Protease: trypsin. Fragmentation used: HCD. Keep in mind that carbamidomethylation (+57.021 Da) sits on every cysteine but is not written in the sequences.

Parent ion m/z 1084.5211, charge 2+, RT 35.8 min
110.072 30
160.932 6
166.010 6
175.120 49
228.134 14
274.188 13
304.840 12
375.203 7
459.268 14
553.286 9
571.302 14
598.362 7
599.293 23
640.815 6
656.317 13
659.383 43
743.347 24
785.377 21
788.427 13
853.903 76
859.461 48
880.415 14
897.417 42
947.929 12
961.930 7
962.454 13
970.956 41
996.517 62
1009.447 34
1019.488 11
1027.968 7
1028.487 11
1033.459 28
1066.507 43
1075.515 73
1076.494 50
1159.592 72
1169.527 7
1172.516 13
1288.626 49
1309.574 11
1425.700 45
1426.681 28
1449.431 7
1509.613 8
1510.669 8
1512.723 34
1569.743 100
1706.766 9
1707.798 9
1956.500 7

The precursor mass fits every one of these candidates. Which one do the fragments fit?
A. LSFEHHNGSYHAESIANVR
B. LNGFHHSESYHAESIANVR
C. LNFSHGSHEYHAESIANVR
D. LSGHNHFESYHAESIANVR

Answer: C

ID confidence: firm
Labelled peaks:
  110.072 immonium H
  175.120 y(1)
  228.134 b(2)
  274.188 y(2)
  375.203 b(3)
  459.268 y(4)
  571.302 a(5)
  599.293 b(5)
  656.317 b(6)
  659.383 y(6)
  743.347 b(7)
  785.377 y(14)(2+)
  788.427 y(7)
  853.903 y(15)(2+)
  859.461 y(8)
  880.415 b(8)
  897.417 y(16)(2+)
  947.929 b(17)(2+)
  962.454 y(17)-17(2+)
  970.956 y(17)(2+)
  996.517 y(9)
  1009.447 b(9)
  1027.968 y(18)(2+)
  1075.515 prec-18(2+)
  1159.592 y(10)
  1172.516 b(10)
  1288.626 y(11)
  1309.574 b(11)
  1425.700 y(12)
  1512.723 y(13)
  1569.743 y(14)